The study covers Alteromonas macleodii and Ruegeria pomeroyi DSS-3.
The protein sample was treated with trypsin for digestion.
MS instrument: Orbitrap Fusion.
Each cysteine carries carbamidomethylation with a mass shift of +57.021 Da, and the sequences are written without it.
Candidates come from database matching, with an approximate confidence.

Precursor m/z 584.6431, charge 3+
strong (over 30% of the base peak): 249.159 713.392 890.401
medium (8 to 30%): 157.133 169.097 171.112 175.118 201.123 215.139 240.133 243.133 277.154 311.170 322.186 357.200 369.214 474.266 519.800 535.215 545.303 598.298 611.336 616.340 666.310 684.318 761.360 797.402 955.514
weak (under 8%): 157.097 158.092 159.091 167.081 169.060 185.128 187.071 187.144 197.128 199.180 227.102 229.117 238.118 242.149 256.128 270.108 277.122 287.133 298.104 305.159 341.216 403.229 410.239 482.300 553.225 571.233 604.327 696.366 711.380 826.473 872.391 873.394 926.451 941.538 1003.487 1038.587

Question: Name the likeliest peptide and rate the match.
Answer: EGEPSALIELPAAAVER
Match confidence: 99%
Alternatives: n/a

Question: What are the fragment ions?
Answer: int. AL-CO 157.13; y1-NH3 158.09; b2-H2O 169.06; int. PA 169.10; int. AV 171.11; y1 175.12; int. AL 185.13; b2 187.07; int. VE-CO 201.12; int. IE-CO 215.14; int. EP 227.10; int. VE 229.12; int. PSA-H2O 238.12; int. PAA 240.13; int. AAV 242.15; int. IE 243.13; int. PSA 256.13; y2-NH3 287.13; b3-H2O 298.10; int. PAAA 311.17; y7++ 357.20; int. PSAL 369.21; y3 403.23; int. PAAAV 410.24; y4 474.27; int. PSALI 482.30; y5 545.30; b6-H2O 553.23; b6 571.23; int. PSALIE 611.34; y6 616.34; b7-H2O 666.31; b7 684.32; y7-NH3 696.37; y7 713.39; b8 797.40; y8 826.47; b9 926.45; y9 955.51

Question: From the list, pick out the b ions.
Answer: b2, b6, b7, b8 and b9.

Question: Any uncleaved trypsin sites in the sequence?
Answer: Zero.

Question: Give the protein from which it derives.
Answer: Elongation factor G (SPO3533, Q5LMN0, Ruegeria pomeroyi), residues 186 to 202.